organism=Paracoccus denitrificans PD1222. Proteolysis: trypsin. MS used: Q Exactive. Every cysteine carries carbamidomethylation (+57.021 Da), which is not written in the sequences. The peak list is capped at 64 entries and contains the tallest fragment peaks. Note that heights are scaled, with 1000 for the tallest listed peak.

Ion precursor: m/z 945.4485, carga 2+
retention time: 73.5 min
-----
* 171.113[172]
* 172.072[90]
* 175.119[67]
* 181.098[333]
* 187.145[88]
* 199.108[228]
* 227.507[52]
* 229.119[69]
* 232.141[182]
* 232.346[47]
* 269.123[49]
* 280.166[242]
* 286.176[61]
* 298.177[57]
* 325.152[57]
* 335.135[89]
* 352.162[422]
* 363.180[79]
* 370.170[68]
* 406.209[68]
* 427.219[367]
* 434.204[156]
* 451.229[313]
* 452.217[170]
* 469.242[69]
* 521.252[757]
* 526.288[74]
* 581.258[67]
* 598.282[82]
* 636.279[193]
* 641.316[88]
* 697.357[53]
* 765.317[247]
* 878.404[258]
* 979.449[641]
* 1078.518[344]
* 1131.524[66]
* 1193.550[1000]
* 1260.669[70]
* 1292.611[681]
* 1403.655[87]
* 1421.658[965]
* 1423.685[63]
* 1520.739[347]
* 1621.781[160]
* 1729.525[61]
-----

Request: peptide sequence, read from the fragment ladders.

Taking the precursor at m/z 945.4485 with its charge of 2+, we get a neutral mass of 1888.882 Da.

The y ions, taken from the C-terminus, build up from water plus a proton (19.018):
y1 175.119: +156.101 = R
y2 232.141: +57.022 = G
y3 363.180: +131.039 = M
y5 521.252: +158.072 = a gap (could be A + S, or G + T, in either order)
y6 636.279: +115.027 = D
y7 765.317: +129.038 = E
y8 878.404: +113.087 = L/I
y9 979.449: +101.045 = T
y10 1078.518: +99.069 = V
y11 1193.550: +115.032 = D
y12 1292.611: +99.061 = V
y13 1421.658: +129.047 = E
y14 1520.739: +99.081 = V
y15 1621.781: +101.042 = T
From the final y ion to the whole peptide (MH+): 268.11 = a gap (could be H + M, in either order)

b series, read from the N-terminus, beginning at a proton (1.007):
b2 172.072: +171.065 = a gap (could be G + N, in either order)
b3 269.123: +97.051 = P
b4 370.170: +101.047 = T
b5 469.242: +99.072 = V
b6 598.282: +129.040 = E
b7 697.357: +99.075 = V

Putting the steps together: <171.065>PTVEVDVTLED<158.072>MGR. This is not a full sequence. L stands for leucine or isoleucine, which have the same mass.

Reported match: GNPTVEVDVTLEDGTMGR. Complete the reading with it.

- GN: calculated 171.064, observed 171.065
- GT: calculated 158.069, observed 158.072
Whole peptide: calculated 1888.884 Da, measured 1888.882.

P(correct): 99%
Peak labels:
171.113 internal PT-CO
172.072 b2
175.119 y1
181.098 internal PT-H2O
199.108 internal PT
229.119 internal VE
232.141 y2
269.123 b3
280.166 internal PTV-H2O
298.177 internal PTV
352.162 b4-H2O
363.180 y3
370.170 b4
427.219 internal PTVE
451.229 b5-H2O
452.217 b5-NH3
469.242 b5
521.252 y5
526.288 internal PTVEV
581.258 b6-NH3
598.282 b6
636.279 y6
641.316 internal PTVEVD
697.357 b7
765.317 y7
878.404 y8
979.449 y9
1078.518 y10
1193.550 y11
1292.611 y12
1403.655 y13-H2O
1421.658 y13
1520.739 y14
1621.781 y15